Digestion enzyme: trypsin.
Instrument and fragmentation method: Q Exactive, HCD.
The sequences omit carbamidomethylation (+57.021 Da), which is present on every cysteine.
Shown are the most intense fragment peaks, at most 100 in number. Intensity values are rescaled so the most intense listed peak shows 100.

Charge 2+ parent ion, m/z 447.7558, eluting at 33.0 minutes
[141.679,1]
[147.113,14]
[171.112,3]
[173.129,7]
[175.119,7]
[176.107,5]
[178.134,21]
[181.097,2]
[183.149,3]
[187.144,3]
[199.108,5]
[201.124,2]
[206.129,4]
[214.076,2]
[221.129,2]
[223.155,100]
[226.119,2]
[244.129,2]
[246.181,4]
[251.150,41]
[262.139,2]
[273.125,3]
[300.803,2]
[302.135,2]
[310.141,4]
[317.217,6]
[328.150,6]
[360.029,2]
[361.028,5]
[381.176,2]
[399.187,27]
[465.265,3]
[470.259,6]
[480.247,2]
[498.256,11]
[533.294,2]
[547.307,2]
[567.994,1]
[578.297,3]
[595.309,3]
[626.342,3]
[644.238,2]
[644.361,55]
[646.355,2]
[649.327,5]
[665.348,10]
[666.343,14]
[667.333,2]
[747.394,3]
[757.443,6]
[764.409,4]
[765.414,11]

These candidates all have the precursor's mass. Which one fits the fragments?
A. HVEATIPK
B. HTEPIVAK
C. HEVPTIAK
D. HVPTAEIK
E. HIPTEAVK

Selected: E, HIPTEAVK. Count of matched b and y ions: 2 for A, 4 for B, 2 for C, 2 for D and 9 for E.

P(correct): 99%
Fragment assignments:
a2 223.155
y6 644.361
b2 251.150
internal-PTEA 399.187
y1 147.113
internal-PTEAV 498.256
y3 317.217
y7 757.443
internal-PTE 328.150
internal-PT 199.108
b6 649.327
y2 246.181
internal-PTE-H2O 310.141
b5 578.297
internal-AV 171.112
internal-TEA 302.135
internal-PT-H2O 181.097
y5 547.307